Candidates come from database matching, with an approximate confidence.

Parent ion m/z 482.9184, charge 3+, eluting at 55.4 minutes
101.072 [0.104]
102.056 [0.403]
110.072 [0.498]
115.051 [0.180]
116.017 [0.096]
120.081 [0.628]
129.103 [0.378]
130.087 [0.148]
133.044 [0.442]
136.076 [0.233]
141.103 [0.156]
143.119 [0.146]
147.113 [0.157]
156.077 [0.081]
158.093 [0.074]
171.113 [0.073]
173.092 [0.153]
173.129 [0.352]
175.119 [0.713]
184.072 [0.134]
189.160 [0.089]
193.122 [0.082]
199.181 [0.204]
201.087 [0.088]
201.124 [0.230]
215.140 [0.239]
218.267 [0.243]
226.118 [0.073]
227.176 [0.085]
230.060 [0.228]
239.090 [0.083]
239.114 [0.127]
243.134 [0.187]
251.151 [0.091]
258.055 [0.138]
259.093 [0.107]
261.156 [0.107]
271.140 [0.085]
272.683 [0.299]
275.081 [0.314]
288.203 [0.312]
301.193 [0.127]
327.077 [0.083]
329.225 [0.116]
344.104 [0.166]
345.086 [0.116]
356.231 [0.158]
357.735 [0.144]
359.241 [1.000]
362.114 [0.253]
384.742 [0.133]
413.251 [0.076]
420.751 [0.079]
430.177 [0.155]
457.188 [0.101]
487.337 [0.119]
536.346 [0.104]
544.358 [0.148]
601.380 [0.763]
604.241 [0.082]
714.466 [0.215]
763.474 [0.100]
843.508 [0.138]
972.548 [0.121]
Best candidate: C[Carbamidomethyl]NSLEEIK[GG]ALR - 0.99
Calculated mass: 1445.7297 Da
Error: +2.6 ppm
Matched intensity: 53%
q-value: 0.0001
Organism: Homo sapiens
Observed mass: 1445.733 Da
Fragment ions:
175.119 y1
288.203 y2
359.241 y3
601.380 y4
301.193 y4^2
714.466 y5
357.735 y5^2
843.508 y6
972.548 y7
275.081 b2
362.114 b3
604.241 b5
158.093 y1-17
413.251 y6-18^2
258.055 b2-17
344.104 b3-18
345.086 b3-17
457.188 b4-18
133.044 a1
173.129 internal SL-28
201.124 internal SL
215.140 internal LE-28
243.134 internal LE
259.093 internal EE
356.231 internal IK[GG]
102.056 immonium E

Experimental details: Taxonomy: Homo sapiens. Experimental condition: strain: U2OS; material: cells; treatment: MG132 (proteasome inhibitor); dose: 10 µM; time: 4 h; medium: DMEM with 10% fetal bovine serum; extract: diGly (K-ε-GG) antibody enrichment; fraction: pool P1. Enzyme used for proteolysis: trypsin. Fragmentation was carried out by HCD, with Q Exactive as the instrument.